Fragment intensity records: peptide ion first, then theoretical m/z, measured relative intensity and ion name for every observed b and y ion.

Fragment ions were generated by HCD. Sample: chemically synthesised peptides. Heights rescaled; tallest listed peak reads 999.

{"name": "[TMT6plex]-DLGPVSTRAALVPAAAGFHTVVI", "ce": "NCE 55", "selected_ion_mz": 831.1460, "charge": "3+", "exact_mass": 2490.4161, "ions": [[231.170,40,"y(2)"],[345.197,999,"b(1)"],[458.281,280,"b(2)"],[515.303,450,"b(3)"],[528.306,150,"b(8) 2+"],[563.825,90,"b(9) 2+"],[599.343,350,"b(10) 2+"],[612.355,90,"b(4)"],[647.880,40,"y(13) 2+"],[655.885,549,"b(11) 2+"],[705.419,370,"b(12) 2+"],[711.424,340,"b(5)"],[753.946,110,"b(13) 2+"],[789.464,140,"b(14) 2+"],[798.456,130,"b(6)"],[824.983,60,"b(15) 2+"],[899.504,30,"b(7)"],[1180.668,90,"b(22) 2+"],[1181.668,30,"y(12)"],[1197.679,30,"b(10)"]]}

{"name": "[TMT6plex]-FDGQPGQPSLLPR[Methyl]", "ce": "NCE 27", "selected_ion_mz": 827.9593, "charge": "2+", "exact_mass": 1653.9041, "ions": [[189.135,110,"y(1)"],[286.187,160,"y(2)"],[377.239,210,"b(1)"],[399.271,70,"y(3)"],[492.266,939,"b(2)"],[549.287,60,"b(3)"],[677.346,999,"b(4)"],[696.440,250,"y(6)"],[774.398,50,"b(5)"],[831.420,50,"b(6)"],[881.520,70,"y(8)"],[959.478,450,"b(7)"],[978.573,799,"y(9)"],[1106.632,60,"y(10)"],[1163.653,599,"y(11)"],[1256.647,110,"b(10)"],[1278.680,180,"y(12)"],[1369.731,300,"b(11)"]]}

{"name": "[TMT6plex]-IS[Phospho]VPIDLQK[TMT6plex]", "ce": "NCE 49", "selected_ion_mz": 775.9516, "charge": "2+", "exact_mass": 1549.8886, "ions": [[343.254,999,"b(1)"],[376.276,809,"y(1)"],[504.334,260,"y(2)"],[510.253,20,"b(2)"],[617.418,310,"y(3)"],[732.445,120,"y(4)"],[845.529,20,"y(5)"],[942.582,100,"y(6)"]]}

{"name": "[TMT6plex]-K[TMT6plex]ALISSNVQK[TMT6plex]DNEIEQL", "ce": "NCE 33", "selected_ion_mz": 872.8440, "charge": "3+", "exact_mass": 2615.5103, "ions": [[132.102,83,"y(1)"],[260.160,250,"y(2)"],[294.218,62,"b(1) 2+"],[329.736,146,"b(2) 2+"],[386.278,541,"b(3) 2+"],[389.203,62,"y(3)"],[442.820,520,"b(4) 2+"],[486.336,375,"b(5) 2+"],[529.852,312,"b(6) 2+"],[586.874,999,"b(7) 2+"],[636.408,562,"b(8) 2+"],[658.465,104,"b(2)"],[700.437,437,"b(9) 2+"],[771.549,146,"b(3)"],[879.066,229,"b(10) 2+"],[884.633,167,"b(4)"],[936.580,312,"b(11) 2+"],[971.665,83,"b(5)"],[993.601,187,"b(12) 2+"],[1058.122,874,"b(13) 2+"],[1114.665,333,"b(14) 2+"],[1172.740,104,"b(7)"],[1179.186,437,"b(15) 2+"],[1217.657,83,"y(8)"],[1243.215,21,"b(16) 2+"],[1271.809,42,"b(8)"],[1345.716,62,"y(9)"]]}

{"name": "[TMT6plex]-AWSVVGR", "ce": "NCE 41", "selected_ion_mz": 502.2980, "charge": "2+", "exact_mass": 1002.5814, "ions": [[175.119,589,"y(1)"],[232.140,130,"y(2)"],[301.207,370,"b(1)"],[331.209,110,"y(3)"],[430.277,90,"y(4)"],[487.287,300,"b(2)"],[517.309,180,"y(5)"],[574.319,999,"b(3)"],[673.387,480,"b(4)"],[703.389,240,"y(6)"],[772.456,90,"b(5)"]]}

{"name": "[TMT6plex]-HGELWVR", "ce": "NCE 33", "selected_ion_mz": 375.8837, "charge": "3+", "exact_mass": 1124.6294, "ions": [[175.119,509,"y(1)"],[184.118,979,"b(1) 2+"],[212.629,250,"b(2) 2+"],[230.637,30,"y(3) 2+"],[274.187,529,"y(2)"],[277.150,480,"b(3) 2+"],[287.179,20,"y(4) 2+"],[333.692,50,"b(4) 2+"],[367.229,330,"b(1)"],[424.251,320,"b(2)"],[460.267,999,"y(3)"],[553.293,649,"b(3)"],[573.351,380,"y(4)"],[666.377,100,"b(4)"],[702.393,40,"y(5)"],[759.415,50,"y(6)"]]}

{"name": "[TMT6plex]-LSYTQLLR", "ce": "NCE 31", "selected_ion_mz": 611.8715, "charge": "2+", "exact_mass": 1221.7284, "ions": [[175.119,749,"y(1)"],[343.254,250,"b(1)"],[694.397,250,"b(4)"],[822.456,999,"b(5)"],[880.489,749,"y(7)"],[935.540,749,"b(6)"],[1048.624,500,"b(7)"]]}

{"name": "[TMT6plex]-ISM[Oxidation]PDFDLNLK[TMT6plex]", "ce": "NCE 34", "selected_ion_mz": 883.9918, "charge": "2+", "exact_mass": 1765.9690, "ions": [[343.254,999,"b(1)"],[376.276,779,"y(1)"],[430.286,669,"b(2)"],[489.360,340,"y(2)"],[577.322,340,"b(3)"],[595.835,70,"y(8) 2+"],[603.403,320,"y(3)"],[669.352,10,"y(9) 2+"],[716.487,759,"y(4)"],[789.401,150,"b(5)"],[831.514,130,"y(5)"],[936.470,10,"b(6)"],[978.582,360,"y(6)"],[1051.497,140,"b(7)"],[1093.609,30,"y(7)"],[1164.581,20,"b(8)"],[1190.662,400,"y(8)"],[1278.624,40,"b(9)"],[1391.708,10,"b(10)"],[1424.729,50,"y(10)"]]}

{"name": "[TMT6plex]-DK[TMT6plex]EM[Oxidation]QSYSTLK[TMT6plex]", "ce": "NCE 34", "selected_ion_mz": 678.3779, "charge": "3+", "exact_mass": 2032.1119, "ions": [[345.197,416,"b(1)"],[351.731,119,"b(2) 2+"],[376.276,738,"y(1)"],[416.252,619,"b(3) 2+"],[489.360,476,"y(2)"],[489.770,202,"b(4) 2+"],[553.799,309,"b(5) 2+"],[590.407,488,"y(3)"],[597.315,404,"b(6) 2+"],[677.440,999,"y(4)"],[702.455,24,"b(2)"],[722.363,178,"b(8) 2+"],[772.887,83,"b(9) 2+"],[829.429,59,"b(10) 2+"],[831.498,36,"b(3)"],[840.503,297,"y(5)"],[844.968,83,"y(10) 2+"],[927.535,262,"y(6)"],[1055.593,83,"y(7)"],[1202.629,36,"y(8)"]]}